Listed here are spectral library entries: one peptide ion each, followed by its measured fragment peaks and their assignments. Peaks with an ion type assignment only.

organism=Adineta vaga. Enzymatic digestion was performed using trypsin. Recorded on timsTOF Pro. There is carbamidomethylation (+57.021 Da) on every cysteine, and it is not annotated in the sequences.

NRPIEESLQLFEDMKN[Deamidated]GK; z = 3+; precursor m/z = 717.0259
319.162; 25 [y3] / 392.146; 15 [int. FED] /
413.707; 7 [b7^2+] / 447.256; 10 [y4] /
461.242; 26 [b8-H2O^2+] / 481.286; 10 [b4] /
485.221; 18 [y8^2+] / 534.278; 33 [b9^2+] /
541.765; 11 [y9^2+] / 578.298; 31 [y5] /
590.820; 20 [b10^2+] / 597.273; 13 [y10-NH3^2+] /
605.794; 13 [y10^2+] / 610.334; 28 [b5] /
662.329; 10 [y11^2+] / 693.323; 29 [y6] /
711.021; 17 [precursor-H2O^3+] / 711.347; 26 [precursor-NH3^3+] /
739.378; 68 [b6] / 798.411; 16 [a7] /
808.393; 42 [b7-H2O] / 822.367; 43 [y7] /
826.404; 100 [b7] / 911.496; 7 [a8] /
939.493; 62 [b8] / 951.417; 13 [y8-H2O] /
969.435; 80 [y8] / 1039.557; 11 [a9] /
1067.555; 55 [b9] / 1082.518; 34 [y9] /
1210.577; 14 [y10]
Match confidence: very likely